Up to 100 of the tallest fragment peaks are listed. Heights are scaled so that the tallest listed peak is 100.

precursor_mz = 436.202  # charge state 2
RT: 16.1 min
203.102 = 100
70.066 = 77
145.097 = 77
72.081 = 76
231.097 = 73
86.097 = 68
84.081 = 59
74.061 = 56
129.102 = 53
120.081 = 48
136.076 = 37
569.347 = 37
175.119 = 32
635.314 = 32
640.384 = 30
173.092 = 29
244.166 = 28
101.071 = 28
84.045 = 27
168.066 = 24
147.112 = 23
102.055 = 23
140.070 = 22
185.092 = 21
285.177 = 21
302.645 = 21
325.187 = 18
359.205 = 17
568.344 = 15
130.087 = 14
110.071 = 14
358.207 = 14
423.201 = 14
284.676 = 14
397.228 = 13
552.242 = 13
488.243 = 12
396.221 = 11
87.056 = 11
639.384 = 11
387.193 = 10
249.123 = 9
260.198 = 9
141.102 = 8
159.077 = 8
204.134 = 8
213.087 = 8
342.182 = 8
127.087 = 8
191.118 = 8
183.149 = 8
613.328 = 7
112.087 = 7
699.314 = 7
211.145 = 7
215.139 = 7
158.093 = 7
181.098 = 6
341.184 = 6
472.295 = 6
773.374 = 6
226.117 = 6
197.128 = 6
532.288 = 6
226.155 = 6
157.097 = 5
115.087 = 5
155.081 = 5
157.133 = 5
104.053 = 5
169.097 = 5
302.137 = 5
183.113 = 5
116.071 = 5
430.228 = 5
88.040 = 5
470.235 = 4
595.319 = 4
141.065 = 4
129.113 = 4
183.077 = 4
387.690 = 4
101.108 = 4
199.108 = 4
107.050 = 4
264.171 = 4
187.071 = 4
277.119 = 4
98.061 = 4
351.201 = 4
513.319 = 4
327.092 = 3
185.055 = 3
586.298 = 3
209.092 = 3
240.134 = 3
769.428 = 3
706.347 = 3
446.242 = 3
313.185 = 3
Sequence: TAFETM[+15.9949]R, 0.99
PTMs: oxidation on M6
Chemical formula: C36H58N10O13S
Theoretical neutral mass: 870.3906 Da
Intensity explained: 26%
Protein: Calpain A (EmuJ_000911200, A0A068Y9K5)
Species: Echinococcus multilocularis
Fragment matches:
74.061  a1
84.045  Imm-E-H2O
102.055  Imm-E
104.053  Imm-M
112.087  Imm-R-NH3
120.081  Imm-F
129.113  Imm-R
145.097  a2
155.081  b2-H2O
158.093  y1-NH3
173.092  b2
175.119  y1
359.205  y3-CH4SO
423.201  y3
488.243  y4-CH4SO
552.242  y4
635.314  y5-CH4SO
699.314  y5
706.347  y6-CH4SO

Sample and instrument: The biological source of the sample is Echinococcus multilocularis. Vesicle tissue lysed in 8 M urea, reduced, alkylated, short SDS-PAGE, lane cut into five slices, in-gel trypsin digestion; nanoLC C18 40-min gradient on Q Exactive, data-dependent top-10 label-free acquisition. The sample: material: metacestode vesicle tissue; method: nanoLC C18, Q Exactive, data-dependent label-free. Cleaved with trypsin. Precursor fragmentation: HCD.